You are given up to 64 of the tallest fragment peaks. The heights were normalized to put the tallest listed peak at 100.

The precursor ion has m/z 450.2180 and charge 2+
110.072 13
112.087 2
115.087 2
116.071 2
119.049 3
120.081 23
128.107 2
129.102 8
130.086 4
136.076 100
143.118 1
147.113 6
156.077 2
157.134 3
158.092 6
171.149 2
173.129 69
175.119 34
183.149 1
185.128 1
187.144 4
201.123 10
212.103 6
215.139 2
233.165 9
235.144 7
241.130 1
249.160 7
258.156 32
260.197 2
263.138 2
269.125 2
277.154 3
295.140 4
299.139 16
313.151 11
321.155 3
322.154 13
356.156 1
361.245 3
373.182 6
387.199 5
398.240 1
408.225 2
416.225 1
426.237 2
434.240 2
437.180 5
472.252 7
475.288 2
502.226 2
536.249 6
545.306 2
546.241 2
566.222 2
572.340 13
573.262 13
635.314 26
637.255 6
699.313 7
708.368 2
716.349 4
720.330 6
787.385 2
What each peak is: 175.12 is y1+; 322.15 is y2+; 437.18 is y3+; 536.25 is y4+; 699.31 is y5+; 201.12 is b2+; 158.09 is y1-NH3+; 258.16 is y2-CH4SO+; 373.18 is y3-CH4SO+; 472.25 is y4-CH4SO+; 635.31 is y5-CH4SO+; 173.13 is a2+; 235.14 is internal YV-CO; 249.16 is internal LY-CO; 263.14 is internal YV; 277.15 is internal LY; 112.09 is immonium R-NH3; 136.08 is immonium Y
Suggested sequence: SLYVDM(+15.99)R
Probability correct: 99%
Other contenders: n/a
PTMs: oxidation on M6
Formula: C38H62N10O13S
Calculated monoisotopic mass: 898.4219 Da
Mass error: -0.5 ppm
Matched intensity: 62%
Backbone bonds with an ion: 5 of 6
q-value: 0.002
Neutral mass: 898.421 Da
Residues whose order the peaks leave open: S1-L2

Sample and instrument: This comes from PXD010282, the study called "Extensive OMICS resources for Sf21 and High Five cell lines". Species in the dataset: Spodoptera frugiperda and Trichoplusia ni. Sample conditions: strain: Sf21; material: cells; extract: tryptic peptides, high pH reversed-phase prefractionated; method: MaxQuant Andromeda peak list, HCD FTMS. The digest was prepared with trypsin. Note that fragments of known charge are reported as if singly charged.